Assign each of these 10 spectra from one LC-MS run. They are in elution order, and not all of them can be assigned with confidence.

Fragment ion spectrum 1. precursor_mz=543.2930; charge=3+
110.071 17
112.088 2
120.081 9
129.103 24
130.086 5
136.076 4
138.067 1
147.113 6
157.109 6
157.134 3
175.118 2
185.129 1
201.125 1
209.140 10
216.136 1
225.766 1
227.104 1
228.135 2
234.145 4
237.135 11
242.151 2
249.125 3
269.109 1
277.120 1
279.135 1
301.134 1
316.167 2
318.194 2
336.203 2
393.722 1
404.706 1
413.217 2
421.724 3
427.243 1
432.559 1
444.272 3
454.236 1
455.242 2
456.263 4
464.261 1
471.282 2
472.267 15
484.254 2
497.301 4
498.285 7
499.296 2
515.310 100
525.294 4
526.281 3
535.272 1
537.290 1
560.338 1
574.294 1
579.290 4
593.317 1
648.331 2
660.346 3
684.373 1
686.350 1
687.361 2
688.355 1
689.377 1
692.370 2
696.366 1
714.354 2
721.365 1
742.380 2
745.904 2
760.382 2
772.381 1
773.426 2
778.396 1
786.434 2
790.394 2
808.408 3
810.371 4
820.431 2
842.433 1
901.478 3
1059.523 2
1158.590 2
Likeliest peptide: HVVQDLKPEVQVSK with a sodium ion in place of a proton (+21.982 Da); the site is not settled
Confidence: 90%
Ion assignments: 110.071 (immonium H), 129.103 (y1-H2O), 130.086 (y1-NH3), 147.113 (y1), 209.140 (a2), 216.136 (y2-H2O), 234.145 (y2), 237.135 (b2), 301.134 (b5²⁺), 318.194 (b3-H2O), 336.203 (b3), 393.722 (y7²⁺), 413.217 (b7-NH3²⁺), 421.724 (b7²⁺), 464.261 (b4), 537.290 (prec-H2O³⁺), 560.338 (y5), 574.294 (y10-NH3²⁺), 648.331 (b11²⁺), 687.361 (y12-H2O²⁺), 689.377 (y6), 696.366 (y12²⁺), 714.354 (b6), 745.904 (y13²⁺), 786.434 (y7), 842.433 (b7)

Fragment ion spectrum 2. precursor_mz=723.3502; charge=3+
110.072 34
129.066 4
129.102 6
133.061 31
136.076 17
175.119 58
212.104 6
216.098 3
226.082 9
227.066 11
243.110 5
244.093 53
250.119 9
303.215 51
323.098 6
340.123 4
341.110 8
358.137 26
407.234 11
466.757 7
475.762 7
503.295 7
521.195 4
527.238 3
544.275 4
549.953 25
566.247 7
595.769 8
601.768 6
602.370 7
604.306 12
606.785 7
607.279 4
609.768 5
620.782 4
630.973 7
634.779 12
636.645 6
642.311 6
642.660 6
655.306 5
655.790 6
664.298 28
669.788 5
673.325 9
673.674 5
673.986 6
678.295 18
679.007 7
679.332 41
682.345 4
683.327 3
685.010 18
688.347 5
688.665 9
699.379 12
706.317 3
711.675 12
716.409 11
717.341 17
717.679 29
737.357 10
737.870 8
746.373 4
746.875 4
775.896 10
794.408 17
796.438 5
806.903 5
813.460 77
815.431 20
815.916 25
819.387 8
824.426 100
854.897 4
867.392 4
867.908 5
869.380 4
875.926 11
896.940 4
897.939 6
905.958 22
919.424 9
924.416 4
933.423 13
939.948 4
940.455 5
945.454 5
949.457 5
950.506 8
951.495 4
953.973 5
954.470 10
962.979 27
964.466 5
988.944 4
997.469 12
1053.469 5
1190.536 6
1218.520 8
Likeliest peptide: unassigned

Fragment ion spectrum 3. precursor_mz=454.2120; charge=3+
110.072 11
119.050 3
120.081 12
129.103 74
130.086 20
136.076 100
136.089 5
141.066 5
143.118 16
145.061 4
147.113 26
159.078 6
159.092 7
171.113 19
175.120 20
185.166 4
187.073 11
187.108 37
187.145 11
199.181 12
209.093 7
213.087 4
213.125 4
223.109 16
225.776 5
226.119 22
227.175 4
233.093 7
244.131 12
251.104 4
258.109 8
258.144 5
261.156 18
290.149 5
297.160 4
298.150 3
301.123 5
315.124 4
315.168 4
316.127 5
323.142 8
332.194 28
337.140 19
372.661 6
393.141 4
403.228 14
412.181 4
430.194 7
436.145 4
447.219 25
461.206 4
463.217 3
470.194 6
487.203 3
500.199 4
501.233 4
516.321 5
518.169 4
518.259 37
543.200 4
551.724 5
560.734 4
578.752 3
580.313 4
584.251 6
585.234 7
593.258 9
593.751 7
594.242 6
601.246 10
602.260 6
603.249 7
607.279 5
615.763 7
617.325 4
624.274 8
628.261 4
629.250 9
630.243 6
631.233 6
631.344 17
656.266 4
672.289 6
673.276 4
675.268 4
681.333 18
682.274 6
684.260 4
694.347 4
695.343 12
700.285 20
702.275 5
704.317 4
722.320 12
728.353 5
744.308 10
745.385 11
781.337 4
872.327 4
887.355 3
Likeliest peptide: LGSYTEAVADANK with a sodium ion in place of a proton (+21.982 Da) (unlocalised)
Confidence: 90%
Ion assignments: 129.103 (y1-H2O), 130.086 (y1-NH3), 136.076 (immonium Y), 143.118 (a2), 147.113 (y1), 171.113 (b2), 244.131 (y2-NH3), 258.109 (int. ADA), 258.144 (b3), 261.156 (y2), 315.168 (y3-NH3), 332.194 (y3), 430.194 (y4-NH3), 447.219 (y4), 501.233 (y5-NH3), 518.259 (y5), 615.763 (y12-NH3²⁺), 617.325 (y6), 624.274 (y12²⁺), 673.276 (b6), 744.308 (b7)

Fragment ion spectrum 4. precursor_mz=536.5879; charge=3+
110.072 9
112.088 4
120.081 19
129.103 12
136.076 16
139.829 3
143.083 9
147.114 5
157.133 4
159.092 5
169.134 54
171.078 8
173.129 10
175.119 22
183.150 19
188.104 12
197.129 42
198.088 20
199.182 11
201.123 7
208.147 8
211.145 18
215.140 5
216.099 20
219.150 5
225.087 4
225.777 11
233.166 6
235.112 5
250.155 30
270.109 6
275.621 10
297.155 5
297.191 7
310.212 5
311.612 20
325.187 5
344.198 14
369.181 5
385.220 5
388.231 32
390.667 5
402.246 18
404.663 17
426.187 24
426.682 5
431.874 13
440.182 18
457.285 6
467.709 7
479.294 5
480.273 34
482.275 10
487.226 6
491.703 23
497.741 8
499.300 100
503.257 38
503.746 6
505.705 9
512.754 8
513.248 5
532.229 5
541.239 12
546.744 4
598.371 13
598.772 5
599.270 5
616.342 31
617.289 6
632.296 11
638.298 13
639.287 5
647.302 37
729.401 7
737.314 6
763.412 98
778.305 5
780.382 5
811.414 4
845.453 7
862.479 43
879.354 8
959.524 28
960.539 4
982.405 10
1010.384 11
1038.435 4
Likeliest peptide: NTVPGDVSAMVPGGIR with a calcium ion in place of two protons (+37.947 Da); the site is not settled
Confidence: 90%
Ion assignments: 112.088 (immonium R-NH3), 175.119 (y1), 188.104 (a2), 198.088 (b2-H2O), 216.099 (b2), 250.155 (y5²⁺), 297.155 (b3-H2O), 325.187 (int. PGGI), 385.220 (y4-NH3), 402.246 (y4), 431.874 (y13³⁺), 482.275 (y5-NH3), 499.300 (y5), 598.371 (y6), 598.772 (y12²⁺), 599.270 (y12²⁺ iso1), 638.298 (y13-H2O²⁺), 647.302 (y13²⁺), 729.401 (y7), 879.354 (b9), 982.405 (a10), 1010.384 (b10)

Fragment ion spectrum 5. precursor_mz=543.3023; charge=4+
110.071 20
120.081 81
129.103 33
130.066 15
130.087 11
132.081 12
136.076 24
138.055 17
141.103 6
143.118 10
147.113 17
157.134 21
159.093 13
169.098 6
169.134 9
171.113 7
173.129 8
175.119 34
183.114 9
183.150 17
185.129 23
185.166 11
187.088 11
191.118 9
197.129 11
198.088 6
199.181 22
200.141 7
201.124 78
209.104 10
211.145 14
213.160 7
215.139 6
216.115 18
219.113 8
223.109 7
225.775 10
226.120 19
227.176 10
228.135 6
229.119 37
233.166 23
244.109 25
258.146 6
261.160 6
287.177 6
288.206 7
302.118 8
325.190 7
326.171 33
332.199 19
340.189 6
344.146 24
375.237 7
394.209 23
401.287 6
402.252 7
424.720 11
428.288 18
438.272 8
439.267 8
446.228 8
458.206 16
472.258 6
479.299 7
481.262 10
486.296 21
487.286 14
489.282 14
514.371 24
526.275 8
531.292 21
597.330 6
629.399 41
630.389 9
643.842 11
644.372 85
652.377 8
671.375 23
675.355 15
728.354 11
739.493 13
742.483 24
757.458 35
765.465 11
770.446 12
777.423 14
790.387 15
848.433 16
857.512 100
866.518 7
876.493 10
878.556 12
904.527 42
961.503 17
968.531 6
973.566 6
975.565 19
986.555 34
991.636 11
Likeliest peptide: RKVDGYEIPLDIVGQPLEK as its M+1 isotope
Confidence: 90%
Ion assignments: 129.103 (y1-H2O), 130.087 (y1-NH3), 136.076 (immonium Y), 147.113 (y1), 258.146 (y2-H2O), 424.720 (b7²⁺), 472.258 (b8-H2O²⁺), 481.262 (b8²⁺), 486.296 (y4), 597.330 (y5-NH3), 643.842 (b11²⁺), 671.375 (y6), 770.446 (y7), 848.433 (b7)

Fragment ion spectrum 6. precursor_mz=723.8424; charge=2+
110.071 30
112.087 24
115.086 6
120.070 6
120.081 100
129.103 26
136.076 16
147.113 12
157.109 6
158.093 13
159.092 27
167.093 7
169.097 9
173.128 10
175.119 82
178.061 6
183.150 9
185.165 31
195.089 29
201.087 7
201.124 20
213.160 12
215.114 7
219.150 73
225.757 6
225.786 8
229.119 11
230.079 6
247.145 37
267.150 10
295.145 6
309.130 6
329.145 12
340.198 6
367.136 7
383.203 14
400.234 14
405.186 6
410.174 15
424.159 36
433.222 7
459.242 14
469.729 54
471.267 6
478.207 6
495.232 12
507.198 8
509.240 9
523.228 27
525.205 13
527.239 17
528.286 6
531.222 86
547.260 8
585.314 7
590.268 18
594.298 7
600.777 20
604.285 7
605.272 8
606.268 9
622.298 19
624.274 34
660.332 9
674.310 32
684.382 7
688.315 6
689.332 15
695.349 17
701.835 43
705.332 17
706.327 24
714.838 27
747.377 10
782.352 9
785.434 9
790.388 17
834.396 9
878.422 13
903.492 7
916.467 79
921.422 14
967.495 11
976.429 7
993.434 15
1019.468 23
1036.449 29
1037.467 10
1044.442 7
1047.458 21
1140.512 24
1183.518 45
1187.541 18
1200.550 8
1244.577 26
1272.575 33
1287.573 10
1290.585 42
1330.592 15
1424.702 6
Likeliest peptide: VFFDMTVGGAPAGR plus a sodium ion in place of a proton (+21.982 Da), site not determined
Confidence: 90%
Ion assignments: 112.087 (immonium R-NH3), 120.081 (immonium F), 157.109 (y1-H2O), 158.093 (y1-NH3), 169.097 (int. AP), 173.128 (int. TV-CO), 175.119 (y1), 201.124 (int. TV), 215.114 (y2-NH3), 219.150 (a2), 247.145 (b2), 267.150 (int. FF-CO), 295.145 (int. FF), 383.203 (y4-NH3), 400.234 (y4), 471.267 (y5), 527.239 (y11²⁺), 528.286 (y6), 531.222 (b4), 585.314 (y7), 600.777 (y12²⁺), 674.310 (y13²⁺), 684.382 (y8), 714.838 (prec-H2O²⁺), 785.434 (y9), 916.467 (y10), 976.429 (b9), 1019.468 (a10), 1036.449 (y11-NH3), 1047.458 (b10), 1183.518 (y12-NH3), 1200.550 (y12), 1244.577 (a13), 1272.575 (b13), 1330.592 (y13-NH3)

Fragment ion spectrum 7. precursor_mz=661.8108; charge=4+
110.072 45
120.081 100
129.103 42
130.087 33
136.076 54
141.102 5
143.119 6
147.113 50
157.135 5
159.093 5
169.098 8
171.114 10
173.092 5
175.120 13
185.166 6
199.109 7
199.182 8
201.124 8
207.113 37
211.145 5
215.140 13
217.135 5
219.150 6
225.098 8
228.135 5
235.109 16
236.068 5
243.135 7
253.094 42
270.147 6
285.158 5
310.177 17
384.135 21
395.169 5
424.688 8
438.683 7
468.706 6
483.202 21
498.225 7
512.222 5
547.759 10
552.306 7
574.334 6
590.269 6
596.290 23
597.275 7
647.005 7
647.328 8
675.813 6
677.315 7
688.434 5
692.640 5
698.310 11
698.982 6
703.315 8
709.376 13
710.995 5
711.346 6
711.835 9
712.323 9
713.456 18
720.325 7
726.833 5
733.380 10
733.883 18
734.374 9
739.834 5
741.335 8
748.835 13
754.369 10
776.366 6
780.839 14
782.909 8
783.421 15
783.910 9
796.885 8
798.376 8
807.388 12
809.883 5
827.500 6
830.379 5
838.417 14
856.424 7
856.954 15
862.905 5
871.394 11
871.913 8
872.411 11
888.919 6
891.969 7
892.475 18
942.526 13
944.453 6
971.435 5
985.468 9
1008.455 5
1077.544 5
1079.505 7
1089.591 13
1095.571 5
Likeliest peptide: unknown

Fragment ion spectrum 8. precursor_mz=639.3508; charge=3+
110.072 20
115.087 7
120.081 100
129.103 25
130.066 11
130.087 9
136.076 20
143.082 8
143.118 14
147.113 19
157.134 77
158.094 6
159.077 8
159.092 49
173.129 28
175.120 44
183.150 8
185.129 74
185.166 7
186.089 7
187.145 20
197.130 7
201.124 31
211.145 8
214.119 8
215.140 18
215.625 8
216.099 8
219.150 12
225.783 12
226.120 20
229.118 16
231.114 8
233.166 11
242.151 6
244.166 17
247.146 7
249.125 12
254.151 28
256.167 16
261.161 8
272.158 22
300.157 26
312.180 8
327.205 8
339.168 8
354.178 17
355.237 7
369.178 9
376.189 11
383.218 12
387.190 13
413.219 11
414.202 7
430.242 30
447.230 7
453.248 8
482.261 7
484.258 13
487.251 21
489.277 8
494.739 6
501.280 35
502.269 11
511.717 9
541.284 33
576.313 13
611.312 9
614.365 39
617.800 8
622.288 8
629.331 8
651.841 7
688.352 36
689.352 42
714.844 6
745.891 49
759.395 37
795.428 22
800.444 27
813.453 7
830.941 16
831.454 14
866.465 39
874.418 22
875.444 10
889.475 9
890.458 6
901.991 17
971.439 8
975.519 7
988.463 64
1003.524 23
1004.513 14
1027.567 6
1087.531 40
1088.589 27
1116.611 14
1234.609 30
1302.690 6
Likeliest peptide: LAAAVLGGVDNIWIAPGTR, carrying a sodium ion in place of a proton (+21.982 Da) at an undetermined site
Confidence: 90%
Ion assignments: 157.134 (a2), 158.094 (y1-NH3), 159.092 (immonium W), 175.120 (y1), 185.129 (b2), 214.119 (int. AAA), 215.625 (y4²⁺), 226.120 (int. APG), 242.151 (int. AAV), 256.167 (b3), 327.205 (b4), 355.237 (int. AAVL), 413.219 (y4-NH3), 430.242 (y4), 484.258 (y5-NH3), 501.280 (y5), 614.365 (y6), 651.841 (y12-H2O²⁺), 689.352 (y13²⁺), 745.891 (y14²⁺), 795.428 (y15²⁺), 800.444 (y7), 830.941 (y16²⁺), 866.465 (y17²⁺), 889.475 (b10), 901.991 (y18²⁺), 1003.524 (b11), 1027.567 (y9), 1116.611 (b12), 1302.690 (b13)

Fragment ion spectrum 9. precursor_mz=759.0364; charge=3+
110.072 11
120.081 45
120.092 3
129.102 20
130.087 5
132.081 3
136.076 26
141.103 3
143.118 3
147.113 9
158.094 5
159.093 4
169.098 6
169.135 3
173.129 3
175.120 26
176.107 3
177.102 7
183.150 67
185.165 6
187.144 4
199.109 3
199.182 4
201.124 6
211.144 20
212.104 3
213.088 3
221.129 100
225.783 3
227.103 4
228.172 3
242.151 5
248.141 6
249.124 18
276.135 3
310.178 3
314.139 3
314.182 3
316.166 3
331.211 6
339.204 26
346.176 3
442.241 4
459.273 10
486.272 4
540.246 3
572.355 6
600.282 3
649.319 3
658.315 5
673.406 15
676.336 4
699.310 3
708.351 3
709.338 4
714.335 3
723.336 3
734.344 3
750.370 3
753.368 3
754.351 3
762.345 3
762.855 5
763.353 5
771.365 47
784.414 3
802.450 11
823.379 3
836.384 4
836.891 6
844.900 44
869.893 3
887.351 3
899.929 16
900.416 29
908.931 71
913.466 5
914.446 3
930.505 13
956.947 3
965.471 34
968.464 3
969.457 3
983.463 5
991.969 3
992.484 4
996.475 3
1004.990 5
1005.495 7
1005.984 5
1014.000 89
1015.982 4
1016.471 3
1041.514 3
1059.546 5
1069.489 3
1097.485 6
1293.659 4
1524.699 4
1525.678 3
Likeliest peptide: TFPIQFPESFEQETLQGVR + a sodium ion in place of a proton (+21.982 Da) (site open)
Confidence: 90%
Ion assignments: 120.081 (immonium F), 158.094 (y1-NH3), 175.120 (y1), 183.150 (int. PI-CO), 211.144 (int. PI), 221.129 (a2), 242.151 (int. IQ), 248.141 (int. QF-CO), 249.124 (b2), 276.135 (int. QF), 314.182 (y3-NH3), 331.211 (y3), 339.204 (int. PIQ), 346.176 (b3), 442.241 (y4-NH3), 459.273 (y4), 486.272 (int. FPIQ), 572.355 (y5), 673.406 (y6), 676.336 (y17³⁺), 714.335 (y12-NH3²⁺), 753.368 (prec-NH3³⁺), 762.855 (y13-NH3²⁺), 763.353 (y13-NH3²⁺ iso1), 771.365 (y13²⁺), 802.450 (y7), 836.384 (y14-NH3²⁺), 836.891 (y14-NH3²⁺ iso1), 844.900 (y14²⁺), 899.929 (y15-H2O²⁺), 900.416 (y15-NH3²⁺), 908.931 (y15²⁺), 913.466 (y8-NH3), 930.505 (y8), 956.947 (y16-NH3²⁺), 965.471 (y16²⁺), 1004.990 (y17-H2O²⁺), 1005.495 (y17-NH3²⁺), 1014.000 (y17²⁺), 1059.546 (y9), 1069.489 (b9), 1293.659 (y11), 1524.699 (y13-NH3)

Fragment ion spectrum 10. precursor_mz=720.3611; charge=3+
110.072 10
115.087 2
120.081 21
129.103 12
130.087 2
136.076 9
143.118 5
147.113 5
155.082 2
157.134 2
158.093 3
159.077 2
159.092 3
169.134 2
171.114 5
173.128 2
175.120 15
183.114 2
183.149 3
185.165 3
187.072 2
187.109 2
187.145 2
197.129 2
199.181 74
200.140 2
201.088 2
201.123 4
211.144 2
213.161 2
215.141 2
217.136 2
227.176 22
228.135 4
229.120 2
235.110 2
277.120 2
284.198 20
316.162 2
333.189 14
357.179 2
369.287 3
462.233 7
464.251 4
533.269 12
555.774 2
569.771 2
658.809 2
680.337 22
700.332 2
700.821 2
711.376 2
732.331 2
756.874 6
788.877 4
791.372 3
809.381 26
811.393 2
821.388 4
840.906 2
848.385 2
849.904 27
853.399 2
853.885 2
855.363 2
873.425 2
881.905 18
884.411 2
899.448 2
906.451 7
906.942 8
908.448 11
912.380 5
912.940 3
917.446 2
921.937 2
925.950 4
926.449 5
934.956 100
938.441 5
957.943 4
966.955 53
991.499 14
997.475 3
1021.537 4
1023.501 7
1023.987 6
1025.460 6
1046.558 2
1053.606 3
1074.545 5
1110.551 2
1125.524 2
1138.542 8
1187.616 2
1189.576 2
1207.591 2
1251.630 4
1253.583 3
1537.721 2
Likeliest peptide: IIGLGEIM(+15.99)SGELVEFAEGTR and a sodium ion in place of a proton (+21.982 Da), position not fixed by the fragments
Confidence: 90%
Ion assignments: 120.081 (immonium F), 143.118 (int. IG-CO), 158.093 (y1-NH3), 159.077 (int. GT), 171.114 (int. IG), 175.120 (y1), 185.165 (int. LV-CO), 187.072 (int. GE), 199.181 (a2), 201.088 (int. AE), 201.123 (int. VE-CO), 213.161 (int. LV), 227.176 (b2), 228.135 (int. GLG), 229.120 (int. VE), 277.120 (int. EF), 284.198 (b3), 316.162 (y3-NH3), 333.189 (y3), 357.179 (int. GLGE), 462.233 (y4), 533.269 (y5), 658.809 (y12²⁺), 680.337 (y6), 700.332 (y13-CH4SO²⁺), 732.331 (y13²⁺), 756.874 (y14-CH4SO²⁺), 788.877 (y14²⁺), 791.372 (y7-H2O), 809.381 (y7), 821.388 (y15-CH4SO²⁺), 849.904 (y16-CH4SO²⁺), 853.399 (y15²⁺), 881.905 (y16²⁺), 906.451 (y17-CH4SO²⁺), 908.448 (y8), 934.956 (y18-CH4SO²⁺), 938.441 (y17²⁺), 957.943 (y18-H2O²⁺), 966.955 (y18²⁺), 991.499 (y19-CH4SO²⁺), 1021.537 (y9), 1023.501 (y19²⁺), 1074.545 (b11-CH4SO), 1110.551 (a11), 1138.542 (b11), 1251.630 (b12)

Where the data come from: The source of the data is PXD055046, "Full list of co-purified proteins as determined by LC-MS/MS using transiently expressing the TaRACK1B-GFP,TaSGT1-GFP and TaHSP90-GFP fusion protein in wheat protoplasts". Sample organism: Triticum aestivum. Conditions of this sample: material: protoplasts; genotype: transient expression of TaSGT1-GFP; treatment: bait TaSGT1-GFP; time: 16 h after transfection; extract: immunoprecipitation eluate. Protease for the digest: trypsin. Fragmentation by HCD.